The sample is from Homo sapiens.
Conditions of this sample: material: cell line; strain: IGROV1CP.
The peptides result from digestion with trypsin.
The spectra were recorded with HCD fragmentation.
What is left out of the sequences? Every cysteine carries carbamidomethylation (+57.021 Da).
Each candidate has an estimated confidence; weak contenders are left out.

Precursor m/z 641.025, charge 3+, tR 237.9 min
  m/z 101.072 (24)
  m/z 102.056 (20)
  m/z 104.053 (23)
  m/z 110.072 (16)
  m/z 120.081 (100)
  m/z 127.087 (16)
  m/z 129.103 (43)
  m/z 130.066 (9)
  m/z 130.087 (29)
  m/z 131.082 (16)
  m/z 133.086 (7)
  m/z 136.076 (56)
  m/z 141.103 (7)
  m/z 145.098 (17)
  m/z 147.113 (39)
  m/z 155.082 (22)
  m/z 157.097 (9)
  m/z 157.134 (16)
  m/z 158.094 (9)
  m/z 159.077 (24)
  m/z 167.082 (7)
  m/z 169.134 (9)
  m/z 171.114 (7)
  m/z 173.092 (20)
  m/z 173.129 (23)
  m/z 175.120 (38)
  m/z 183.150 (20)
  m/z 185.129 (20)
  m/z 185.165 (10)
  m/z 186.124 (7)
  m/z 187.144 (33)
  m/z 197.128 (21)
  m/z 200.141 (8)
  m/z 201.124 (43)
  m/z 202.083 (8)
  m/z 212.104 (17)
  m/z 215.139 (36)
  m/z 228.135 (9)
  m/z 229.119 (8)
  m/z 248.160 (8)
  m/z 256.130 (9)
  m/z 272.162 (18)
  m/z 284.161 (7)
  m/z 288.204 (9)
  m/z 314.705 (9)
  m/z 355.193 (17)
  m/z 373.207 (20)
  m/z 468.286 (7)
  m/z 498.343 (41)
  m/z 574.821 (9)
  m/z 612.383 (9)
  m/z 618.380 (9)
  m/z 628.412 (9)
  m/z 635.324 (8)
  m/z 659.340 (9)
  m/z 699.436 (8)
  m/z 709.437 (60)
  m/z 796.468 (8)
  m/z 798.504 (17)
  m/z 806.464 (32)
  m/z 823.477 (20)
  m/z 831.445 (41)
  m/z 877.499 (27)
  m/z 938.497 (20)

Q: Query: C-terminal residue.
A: Residue: arginine (R).

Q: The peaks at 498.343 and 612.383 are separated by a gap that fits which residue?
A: The gap comes to 114.040. The residue that fits is asparagine (N), residue mass 114.043.

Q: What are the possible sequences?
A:
1) SALTLVMGPLDNPNPILR (prob. 0.99)

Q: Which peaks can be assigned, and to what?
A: y6 (709.437), y4 (498.343), y1 (175.120), y7-NH3 (806.464), b2 (159.077), M immonium (104.053), b4 (373.207), y7 (823.477), y8 (938.497), b3 (272.162), b4-H2O (355.193), a2 (131.082), y2 (288.204), y10^2+ (574.821), y1-NH3 (158.094), y5 (612.383), b5-H2O (468.286)

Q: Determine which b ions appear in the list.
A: b2, b3 and b4.